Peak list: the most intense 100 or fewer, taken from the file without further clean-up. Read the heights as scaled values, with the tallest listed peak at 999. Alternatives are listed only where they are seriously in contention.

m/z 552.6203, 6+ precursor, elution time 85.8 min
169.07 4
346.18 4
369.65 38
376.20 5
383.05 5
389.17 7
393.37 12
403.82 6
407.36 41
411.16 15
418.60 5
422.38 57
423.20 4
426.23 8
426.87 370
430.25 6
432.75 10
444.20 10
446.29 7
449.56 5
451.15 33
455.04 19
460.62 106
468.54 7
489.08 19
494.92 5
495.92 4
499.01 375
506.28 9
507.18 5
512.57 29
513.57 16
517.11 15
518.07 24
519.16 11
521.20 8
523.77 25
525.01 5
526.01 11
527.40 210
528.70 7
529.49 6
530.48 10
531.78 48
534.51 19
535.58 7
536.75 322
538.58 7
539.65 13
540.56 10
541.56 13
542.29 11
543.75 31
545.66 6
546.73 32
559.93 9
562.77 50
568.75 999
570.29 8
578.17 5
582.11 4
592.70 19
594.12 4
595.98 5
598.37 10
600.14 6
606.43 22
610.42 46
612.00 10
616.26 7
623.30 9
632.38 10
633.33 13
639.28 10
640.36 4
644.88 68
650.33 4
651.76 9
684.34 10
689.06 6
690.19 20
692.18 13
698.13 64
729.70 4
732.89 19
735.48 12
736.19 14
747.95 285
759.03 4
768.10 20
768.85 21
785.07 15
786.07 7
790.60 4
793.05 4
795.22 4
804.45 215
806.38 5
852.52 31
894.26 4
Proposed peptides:
* [TMT6plex]-NRPSHVWLC[Carbamidomethyl]DLPAASLNDHLPQHTFR, near certain
PTMs: a TMT 6/10/11-plex tag on the N-terminus and carbamidomethylation on C9 | Formula: C144[13C]4H225N44[15N]O40S | Error: +0.0 ppm | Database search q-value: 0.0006 | Protein's organism: Mus musculus | Precursor neutral mass: 3309.678 Da
Interpreted peaks:
- y15^2, 852.52
- y15^3, 568.75
- y16^3, 606.43
- y17^3, 644.88
- y18^3, 698.13
- b6^2, 460.62
- b10^2, 747.95
- y14^3 or b11^3, 536.75

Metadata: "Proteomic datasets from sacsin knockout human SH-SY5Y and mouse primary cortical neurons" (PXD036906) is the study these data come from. The sample derives from Mus musculus. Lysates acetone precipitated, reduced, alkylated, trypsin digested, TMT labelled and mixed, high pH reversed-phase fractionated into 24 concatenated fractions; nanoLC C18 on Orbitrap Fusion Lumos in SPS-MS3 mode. The proteins had been digested by trypsin. Fragmentation by CID. The fragment scans are low resolution (about ±0.5 m/z).